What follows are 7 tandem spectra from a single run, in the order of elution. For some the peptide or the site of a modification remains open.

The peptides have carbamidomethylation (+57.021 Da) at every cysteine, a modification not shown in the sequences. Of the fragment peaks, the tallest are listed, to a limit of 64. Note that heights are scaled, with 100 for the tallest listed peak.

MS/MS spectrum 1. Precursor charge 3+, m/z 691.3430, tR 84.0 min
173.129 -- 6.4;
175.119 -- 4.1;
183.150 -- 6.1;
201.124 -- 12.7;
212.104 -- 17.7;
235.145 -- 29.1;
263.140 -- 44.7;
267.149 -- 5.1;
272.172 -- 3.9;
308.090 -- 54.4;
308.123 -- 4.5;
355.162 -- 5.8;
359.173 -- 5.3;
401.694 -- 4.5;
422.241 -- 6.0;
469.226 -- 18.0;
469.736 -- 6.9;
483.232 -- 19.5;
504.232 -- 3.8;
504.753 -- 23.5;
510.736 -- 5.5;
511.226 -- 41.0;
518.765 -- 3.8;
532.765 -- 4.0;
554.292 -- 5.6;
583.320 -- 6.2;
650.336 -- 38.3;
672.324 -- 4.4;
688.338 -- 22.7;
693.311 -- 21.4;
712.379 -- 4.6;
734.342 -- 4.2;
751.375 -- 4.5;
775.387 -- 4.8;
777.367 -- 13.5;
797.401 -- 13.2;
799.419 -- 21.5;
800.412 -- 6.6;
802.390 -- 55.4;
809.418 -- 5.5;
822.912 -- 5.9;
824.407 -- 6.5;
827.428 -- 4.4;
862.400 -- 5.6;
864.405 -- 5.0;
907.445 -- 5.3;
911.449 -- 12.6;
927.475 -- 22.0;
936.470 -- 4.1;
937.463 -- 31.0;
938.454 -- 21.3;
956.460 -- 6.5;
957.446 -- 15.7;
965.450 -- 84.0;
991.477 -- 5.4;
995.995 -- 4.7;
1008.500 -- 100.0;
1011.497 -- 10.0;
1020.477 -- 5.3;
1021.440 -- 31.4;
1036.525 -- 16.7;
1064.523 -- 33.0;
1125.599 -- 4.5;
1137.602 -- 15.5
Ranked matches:
  YVRPGN[+0.9840]NYVPNFPMFQK, high, 85%
  YVRPGNN[+0.9840]YVPNFPMFQK, very low, 10%
Modifications: deamidation on N6; Theoretical neutral mass: 2070.9986 Da; Precursor mass error: +4.1 ppm; Backbone bonds with an ion: 9 of 16; Observed mass: 2071.007 Da
Assignments (top candidate):
- 212.104: PN internal
- 235.145: a2
- 263.140: b2
- 359.173: PNF internal
- 401.694: b7^2
- 422.241: y3
- 483.232: b8^2
- 504.232: PMFQ internal
- 504.753: y8^2
- 532.765: b9^2
- 554.292: y9^2
- 650.336: y5
- 688.338: b6
- 751.375: b13-H2O^2
- 797.401: y6
- 802.390: b7
- 911.449: y7
- 965.450: b8
- 991.477: y8-NH3
- 1008.500: y8
- 1036.525: a9
- 1064.523: b9

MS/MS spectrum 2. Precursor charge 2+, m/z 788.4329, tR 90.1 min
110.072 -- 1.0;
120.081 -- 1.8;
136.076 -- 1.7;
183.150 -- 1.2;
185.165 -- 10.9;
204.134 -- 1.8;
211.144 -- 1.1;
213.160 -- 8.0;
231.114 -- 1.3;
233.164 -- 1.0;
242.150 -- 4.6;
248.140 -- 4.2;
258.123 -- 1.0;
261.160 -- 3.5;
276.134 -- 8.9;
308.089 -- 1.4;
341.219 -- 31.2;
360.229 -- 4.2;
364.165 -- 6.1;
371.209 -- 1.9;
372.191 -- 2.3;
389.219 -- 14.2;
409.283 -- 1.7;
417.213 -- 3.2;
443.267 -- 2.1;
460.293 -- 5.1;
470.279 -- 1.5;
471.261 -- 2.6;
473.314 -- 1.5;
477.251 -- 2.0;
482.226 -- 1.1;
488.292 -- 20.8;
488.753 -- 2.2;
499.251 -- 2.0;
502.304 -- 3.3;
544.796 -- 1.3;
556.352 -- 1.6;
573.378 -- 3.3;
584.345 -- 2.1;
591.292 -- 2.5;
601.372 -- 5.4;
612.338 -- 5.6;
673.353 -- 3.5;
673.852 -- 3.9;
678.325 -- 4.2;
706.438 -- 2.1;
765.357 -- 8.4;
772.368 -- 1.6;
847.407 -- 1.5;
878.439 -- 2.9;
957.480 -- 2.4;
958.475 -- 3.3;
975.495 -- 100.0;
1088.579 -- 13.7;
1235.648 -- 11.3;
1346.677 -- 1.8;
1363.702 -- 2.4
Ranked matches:
  FIQVLPLSSNICGK, moderate, 75%
Observed mass: 1574.851 Da
Assignments:
- 120.081: imm(F)
- 183.150: LP-CO internal
- 185.165: VL-CO internal
- 204.134: y2
- 211.144: LP internal
- 213.160: VL internal
- 233.164: a2
- 242.150: IQ internal
- 261.160: b2
- 341.219: IQV internal
- 364.165: y3
- 371.209: b3-H2O
- 372.191: b3-NH3
- 389.219: b3
- 460.293: a4
- 470.279: b4-H2O
- 471.261: b4-NH3
- 477.251: y4
- 488.292: b4
- 499.251: PLSSN internal
- 544.796: y10^2
- 573.378: a5
- 584.345: b5-NH3
- 591.292: y5
- 601.372: b5
- 612.338: PLSSNI internal
- 678.325: y6
- 765.357: y7
- 878.439: y8
- 957.480: y9-H2O
- 958.475: y9-NH3
- 975.495: y9
- 1088.579: y10

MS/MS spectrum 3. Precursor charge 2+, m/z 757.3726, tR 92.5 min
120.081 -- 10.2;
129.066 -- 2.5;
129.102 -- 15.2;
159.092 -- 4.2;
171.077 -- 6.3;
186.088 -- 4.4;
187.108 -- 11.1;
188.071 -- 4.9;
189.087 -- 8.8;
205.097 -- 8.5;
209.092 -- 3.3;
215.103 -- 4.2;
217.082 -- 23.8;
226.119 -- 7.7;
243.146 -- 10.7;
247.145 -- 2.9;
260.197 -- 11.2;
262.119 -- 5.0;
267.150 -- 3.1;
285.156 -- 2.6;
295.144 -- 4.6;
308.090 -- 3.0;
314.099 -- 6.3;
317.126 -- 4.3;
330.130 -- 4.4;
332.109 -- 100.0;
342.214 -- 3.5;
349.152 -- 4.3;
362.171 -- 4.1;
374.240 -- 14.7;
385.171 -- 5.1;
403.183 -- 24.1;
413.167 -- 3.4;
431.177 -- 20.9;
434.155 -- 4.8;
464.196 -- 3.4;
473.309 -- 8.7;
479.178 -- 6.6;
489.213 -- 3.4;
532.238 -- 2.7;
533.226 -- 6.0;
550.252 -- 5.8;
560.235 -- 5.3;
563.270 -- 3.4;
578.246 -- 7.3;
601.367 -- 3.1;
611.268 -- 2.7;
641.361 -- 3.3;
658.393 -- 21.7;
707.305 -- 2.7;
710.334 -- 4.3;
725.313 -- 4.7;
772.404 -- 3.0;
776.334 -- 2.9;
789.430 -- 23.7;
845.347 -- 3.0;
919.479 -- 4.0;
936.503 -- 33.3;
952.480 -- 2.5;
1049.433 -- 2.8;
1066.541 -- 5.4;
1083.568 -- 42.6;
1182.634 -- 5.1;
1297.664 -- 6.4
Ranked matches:
  TDDVFFMGQVNKL, moderate, 75%
Observed mass: 1512.731 Da
Assignments:
- 120.081: imm(F)
- 186.088: GQ internal
- 187.108: DV-CO internal
- 189.087: a2
- 215.103: DV internal
- 217.082: b2
- 243.146: NK internal
- 247.145: VF internal
- 260.197: y2
- 267.150: FF-CO internal
- 285.156: GQV internal
- 295.144: FF internal
- 314.099: b3-H2O
- 317.126: MGQ internal
- 330.130: DDV internal
- 332.109: b3
- 342.214: VNK internal
- 362.171: DVF internal
- 374.240: y3
- 403.183: a4
- 413.167: b4-H2O
- 431.177: b4
- 464.196: FMGQ internal
- 473.309: y4
- 550.252: a5
- 560.235: b5-H2O
- 578.246: b5
- 601.367: y5
- 641.361: y6-NH3
- 658.393: y6
- 707.305: b6-H2O
- 725.313: b6
- 772.404: y7-NH3
- 789.430: y7
- 919.479: y8-NH3
- 936.503: y8
- 1066.541: y9-NH3
- 1083.568: y9
- 1182.634: y10
- 1297.664: y11

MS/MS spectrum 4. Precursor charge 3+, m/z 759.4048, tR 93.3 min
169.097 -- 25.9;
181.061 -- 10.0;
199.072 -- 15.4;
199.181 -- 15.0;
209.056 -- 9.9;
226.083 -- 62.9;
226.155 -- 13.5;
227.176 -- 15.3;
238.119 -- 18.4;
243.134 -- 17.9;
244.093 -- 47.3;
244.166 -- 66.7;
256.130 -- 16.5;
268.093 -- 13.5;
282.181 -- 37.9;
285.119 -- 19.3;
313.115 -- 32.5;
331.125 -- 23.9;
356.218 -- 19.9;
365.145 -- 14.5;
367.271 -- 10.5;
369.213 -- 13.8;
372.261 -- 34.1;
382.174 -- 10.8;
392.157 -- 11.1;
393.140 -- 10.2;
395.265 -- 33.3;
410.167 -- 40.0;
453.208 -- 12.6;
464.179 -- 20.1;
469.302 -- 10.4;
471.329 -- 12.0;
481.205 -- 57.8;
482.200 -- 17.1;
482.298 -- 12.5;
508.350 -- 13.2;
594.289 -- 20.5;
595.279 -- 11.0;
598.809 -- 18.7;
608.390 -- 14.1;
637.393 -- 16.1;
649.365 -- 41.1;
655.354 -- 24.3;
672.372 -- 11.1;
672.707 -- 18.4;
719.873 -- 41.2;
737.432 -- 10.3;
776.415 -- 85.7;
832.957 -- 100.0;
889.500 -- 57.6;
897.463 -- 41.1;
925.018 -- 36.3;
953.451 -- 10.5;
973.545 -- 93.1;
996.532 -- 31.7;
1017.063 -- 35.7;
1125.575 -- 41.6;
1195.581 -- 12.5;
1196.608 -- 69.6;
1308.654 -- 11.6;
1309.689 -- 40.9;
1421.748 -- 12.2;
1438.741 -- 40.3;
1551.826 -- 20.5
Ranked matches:
  ENSPALLLELAEVCEHVKPK, moderate, 75%
Observed mass: 2275.193 Da
Assignments:
- 169.097: PA internal
- 199.181: LL-CO internal
- 226.083: b2-H2O
- 226.155: y2-H2O
- 227.176: LL internal
- 238.119: SPA-H2O internal
- 243.134: LE internal
- 244.093: b2
- 244.166: y2
- 256.130: SPA internal
- 282.181: PAL internal
- 313.115: b3-H2O
- 331.125: b3
- 356.218: LLE internal
- 369.213: SPAL internal
- 372.261: y3
- 395.265: PALL internal
- 410.167: b4-H2O
- 469.302: LLLE internal
- 471.329: y4
- 481.205: b5-H2O
- 508.350: PALLL internal
- 594.289: b6-H2O
- 595.279: b6-NH3
- 598.809: y10^2
- 608.390: y5
- 637.393: PALLLE internal
- 649.365: y17^3
- 655.354: y11^2
- 719.873: y12^2
- 737.432: y6
- 776.415: y13^2
- 832.957: y14^2
- 889.500: y15^2
- 897.463: y7
- 925.018: y16^2
- 973.545: y17^2
- 996.532: y8
- 1017.063: y18^2
- 1125.575: y9
- 1196.608: y10
- 1309.689: y11
- 1438.741: y12
- 1551.826: y13

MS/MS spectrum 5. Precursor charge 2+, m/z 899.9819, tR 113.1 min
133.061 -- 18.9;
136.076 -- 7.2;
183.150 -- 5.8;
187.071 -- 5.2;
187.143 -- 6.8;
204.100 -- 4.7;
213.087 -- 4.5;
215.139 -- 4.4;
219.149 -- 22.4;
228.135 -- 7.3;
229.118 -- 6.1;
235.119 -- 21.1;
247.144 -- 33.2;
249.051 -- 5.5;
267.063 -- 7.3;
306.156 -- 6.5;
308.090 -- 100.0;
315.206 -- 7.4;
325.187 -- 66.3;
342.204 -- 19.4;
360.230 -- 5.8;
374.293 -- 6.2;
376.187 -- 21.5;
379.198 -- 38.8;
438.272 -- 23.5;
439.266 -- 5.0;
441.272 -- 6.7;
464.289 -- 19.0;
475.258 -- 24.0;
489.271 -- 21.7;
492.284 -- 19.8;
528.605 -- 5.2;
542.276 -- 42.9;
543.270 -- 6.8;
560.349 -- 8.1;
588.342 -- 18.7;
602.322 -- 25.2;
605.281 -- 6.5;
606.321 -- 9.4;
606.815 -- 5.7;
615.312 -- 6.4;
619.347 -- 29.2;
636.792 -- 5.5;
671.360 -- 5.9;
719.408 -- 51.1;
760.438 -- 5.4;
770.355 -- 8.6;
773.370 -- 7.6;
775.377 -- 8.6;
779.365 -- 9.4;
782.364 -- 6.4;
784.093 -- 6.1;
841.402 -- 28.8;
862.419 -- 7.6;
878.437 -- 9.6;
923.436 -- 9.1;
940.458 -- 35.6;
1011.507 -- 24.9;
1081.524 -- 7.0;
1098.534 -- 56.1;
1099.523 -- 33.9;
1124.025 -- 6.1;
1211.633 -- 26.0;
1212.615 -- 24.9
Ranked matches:
  VFLDLLSAVANNPHAAF, very high, 99%
Modifications: none; Theoretical neutral mass: 1797.9414 Da; Precursor mass error: +4.4 ppm; Backbone bonds with an ion: 10 of 16; Observed mass: 1797.949 Da
Assignments:
- 219.149: a2
- 247.144: b2
- 306.156: PHA internal
- 342.204: LDL internal
- 360.230: b3
- 376.187: FLD internal
- 475.258: b4
- 489.271: FLDL internal
- 542.276: y5
- 560.349: a5
- 588.342: b5
- 606.321: y12^2
- 770.355: y7
- 841.402: y8
- 923.436: y9-NH3
- 940.458: y9
- 1011.507: y10
- 1081.524: y11-NH3
- 1098.534: y11
- 1211.633: y12

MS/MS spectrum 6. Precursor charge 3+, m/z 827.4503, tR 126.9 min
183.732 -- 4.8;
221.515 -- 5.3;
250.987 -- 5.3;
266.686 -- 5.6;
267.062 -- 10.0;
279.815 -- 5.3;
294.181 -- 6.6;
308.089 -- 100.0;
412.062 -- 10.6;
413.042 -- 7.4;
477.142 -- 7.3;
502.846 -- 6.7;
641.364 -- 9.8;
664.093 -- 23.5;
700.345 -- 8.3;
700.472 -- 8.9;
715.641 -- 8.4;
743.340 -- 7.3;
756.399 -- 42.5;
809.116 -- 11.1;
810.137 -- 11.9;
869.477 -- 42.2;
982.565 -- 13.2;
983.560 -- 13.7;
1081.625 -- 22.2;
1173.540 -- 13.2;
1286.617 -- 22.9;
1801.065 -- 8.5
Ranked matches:
  LFNEPLDQDTLLVLLN[+0.9840]AIYFK, high, 90%
Modifications: deamidation on N16; Theoretical neutral mass: 2479.3250 Da; Precursor mass error: +1.6 ppm; Backbone bonds with an ion: 8 of 20; Observed mass: 2479.329 Da
Assignments:
- 294.181: y2
- 641.364: y5
- 756.399: y6
- 869.477: y7
- 982.565: y8
- 983.560: y8 13C
- 1081.625: y9
- 1173.540: b10
- 1286.617: b11

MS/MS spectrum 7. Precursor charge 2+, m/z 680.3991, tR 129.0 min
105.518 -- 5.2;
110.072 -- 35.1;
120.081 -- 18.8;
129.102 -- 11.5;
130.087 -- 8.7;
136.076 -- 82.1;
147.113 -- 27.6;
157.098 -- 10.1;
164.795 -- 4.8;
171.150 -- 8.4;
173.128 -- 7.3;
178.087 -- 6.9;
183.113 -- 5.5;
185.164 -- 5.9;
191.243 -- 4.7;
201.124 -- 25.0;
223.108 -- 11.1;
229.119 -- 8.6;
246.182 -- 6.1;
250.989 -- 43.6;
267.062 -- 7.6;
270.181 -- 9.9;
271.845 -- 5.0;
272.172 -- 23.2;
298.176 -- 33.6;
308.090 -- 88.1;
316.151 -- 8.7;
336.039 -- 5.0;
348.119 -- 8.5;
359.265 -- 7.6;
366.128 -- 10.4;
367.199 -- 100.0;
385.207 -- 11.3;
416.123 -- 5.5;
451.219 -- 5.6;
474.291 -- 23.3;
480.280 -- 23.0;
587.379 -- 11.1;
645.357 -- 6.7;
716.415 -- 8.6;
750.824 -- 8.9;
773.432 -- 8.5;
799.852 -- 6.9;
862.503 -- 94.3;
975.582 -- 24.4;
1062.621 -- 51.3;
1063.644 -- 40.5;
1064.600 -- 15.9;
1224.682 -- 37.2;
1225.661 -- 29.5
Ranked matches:
  [+27.9949]-GVLSIFQLDLVK, moderate, 80%
Observed mass: 1358.784 Da
Assignments:
- 120.081: imm(F)
- 129.102: y1-H2O
- 130.087: y1-NH3
- 147.113: y1
- 157.098: a2
- 173.128: LS-CO internal
- 183.113: LS-H2O internal
- 201.124: LS internal
- 229.119: LD internal
- 246.182: y2
- 270.181: a3
- 298.176: b3
- 359.265: y3
- 367.199: b4-H2O
- 385.207: b4
- 474.291: y4
- 480.280: b5-H2O
- 587.379: y5
- 645.357: b6
- 773.432: b7
- 862.503: y7
- 975.582: y8
- 1062.621: y9

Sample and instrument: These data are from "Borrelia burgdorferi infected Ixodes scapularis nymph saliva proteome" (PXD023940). The study identifies saliva proteins secreted by Ixodes scapularis nymph ticks, uninfected or infected with Borrelia burgdorferi, to find candidates linked to Lyme disease transmission. Saliva was collected non-invasively from unfed nymphs, from nymphs fed on rabbits every 12 h through 72 h, and from replete-fed nymphs. Each time point was analysed by LC-MS/MS in triplicate. Saliva collected into 2% pilocarpine-PBS; about 2 µg protein digested in-solution with trypsin in 2 M urea, reduced with TCEP, alkylated with iodoacetamide; nanoflow LC-MS/MS on a Q Exactive; spectral counting (NSAF). Conditions of this sample: organism: Ixodes scapularis; material: saliva. Protein digestion was performed with trypsin. Acquisition instrument: Q Exactive.